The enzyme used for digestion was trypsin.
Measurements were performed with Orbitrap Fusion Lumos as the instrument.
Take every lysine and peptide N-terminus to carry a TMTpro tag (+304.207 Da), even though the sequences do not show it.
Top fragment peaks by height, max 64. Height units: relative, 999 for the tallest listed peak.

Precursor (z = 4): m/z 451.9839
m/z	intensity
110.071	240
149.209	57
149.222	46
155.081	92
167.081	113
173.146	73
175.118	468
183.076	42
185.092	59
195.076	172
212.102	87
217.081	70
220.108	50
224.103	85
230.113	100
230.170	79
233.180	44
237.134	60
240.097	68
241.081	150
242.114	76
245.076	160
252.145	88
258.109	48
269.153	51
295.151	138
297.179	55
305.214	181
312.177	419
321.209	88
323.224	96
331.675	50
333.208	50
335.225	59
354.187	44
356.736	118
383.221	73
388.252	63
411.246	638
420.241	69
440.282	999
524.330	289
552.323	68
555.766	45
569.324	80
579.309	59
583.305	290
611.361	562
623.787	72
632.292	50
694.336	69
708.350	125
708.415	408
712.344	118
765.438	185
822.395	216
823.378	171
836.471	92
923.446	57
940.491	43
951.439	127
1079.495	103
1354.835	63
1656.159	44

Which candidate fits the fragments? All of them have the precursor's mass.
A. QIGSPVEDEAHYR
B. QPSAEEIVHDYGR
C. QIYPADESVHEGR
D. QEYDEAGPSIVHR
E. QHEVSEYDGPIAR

Pick D, QEYDEAGPSIVHR.

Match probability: 99%
What each peak is:
| m/z | ion |
|---|---|
| 110.071 | immonium H |
| 155.081 | int GP |
| 167.081 | int PS-H2O |
| 175.118 | y1 |
| 185.092 | int PS |
| 217.081 | int DE-CO |
| 224.103 | int GPS-H2O |
| 237.134 | int VH |
| 240.097 | int EAG-H2O |
| 242.114 | int GPS |
| 245.076 | int DE |
| 258.109 | int EAG |
| 295.151 | y2-NH3 |
| 297.179 | y5-H2O 2+ |
| 305.214 | intact tag |
| 312.177 | y2 |
| 383.221 | y7 2+ |
| 411.246 | y3 |
| 524.330 | y4 |
| 611.361 | y5 |
| 708.350 | b3-NH3 |
| 708.415 | y6 |
| 765.438 | y7 |
| 822.395 | b4-H2O |
| 823.378 | b4-NH3 |
| 836.471 | y8 |
| 951.439 | b5-H2O |
| 1079.495 | b7-H2O |